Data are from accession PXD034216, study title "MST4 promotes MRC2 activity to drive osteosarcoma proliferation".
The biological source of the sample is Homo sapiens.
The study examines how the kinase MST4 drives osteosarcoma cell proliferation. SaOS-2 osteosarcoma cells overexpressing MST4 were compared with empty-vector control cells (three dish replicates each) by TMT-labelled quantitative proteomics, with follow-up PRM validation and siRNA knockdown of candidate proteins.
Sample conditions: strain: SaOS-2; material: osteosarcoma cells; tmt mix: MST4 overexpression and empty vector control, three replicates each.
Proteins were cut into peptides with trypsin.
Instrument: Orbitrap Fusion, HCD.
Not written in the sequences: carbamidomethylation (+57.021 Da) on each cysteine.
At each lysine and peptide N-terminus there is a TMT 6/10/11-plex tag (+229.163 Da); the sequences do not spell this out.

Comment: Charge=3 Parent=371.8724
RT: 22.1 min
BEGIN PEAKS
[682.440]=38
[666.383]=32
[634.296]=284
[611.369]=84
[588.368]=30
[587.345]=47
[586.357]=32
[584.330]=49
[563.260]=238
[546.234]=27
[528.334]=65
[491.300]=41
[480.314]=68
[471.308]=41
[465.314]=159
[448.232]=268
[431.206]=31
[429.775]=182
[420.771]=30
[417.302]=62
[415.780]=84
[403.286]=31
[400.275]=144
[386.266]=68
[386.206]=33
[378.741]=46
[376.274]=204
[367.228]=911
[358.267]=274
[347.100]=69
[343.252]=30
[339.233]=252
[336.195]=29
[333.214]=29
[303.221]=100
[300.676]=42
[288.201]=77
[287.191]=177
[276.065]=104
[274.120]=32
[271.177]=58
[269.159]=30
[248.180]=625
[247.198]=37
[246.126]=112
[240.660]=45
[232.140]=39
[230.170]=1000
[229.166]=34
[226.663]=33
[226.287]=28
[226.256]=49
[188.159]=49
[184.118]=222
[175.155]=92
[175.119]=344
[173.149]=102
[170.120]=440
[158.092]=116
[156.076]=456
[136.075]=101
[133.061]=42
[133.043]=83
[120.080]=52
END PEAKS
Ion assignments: 133.043 = C(cam) immonium, 158.092 = y1-NH3, 175.119 = y1, 184.118 = b1²⁺, 230.170 = whole tag, 240.660 = b2²⁺, 271.177 = y2-NH3, 288.201 = y2, 339.233 = a1, 347.100 = internal ADC, 367.228 = b1, 431.206 = y3-NH3, 448.232 = y3, 480.314 = b2, 546.234 = y4-NH3, 563.260 = y4, 634.296 = y5
Sequence: HLADCIR
Assignment confidence: 99%
Other contenders: nothing close
Formula: C44[13C]4H81N14[15N]O13S
Precursor error: -0.9 ppm
Intensity explained: 47%
Bonds covered: 6 of 6
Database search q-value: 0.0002
Protein: Ubiquitin carboxyl-terminal hydrolase 34 (USP34, Q70CQ2)
Protein positions: 1764-1770
Precursor neutral mass: 1112.595 Da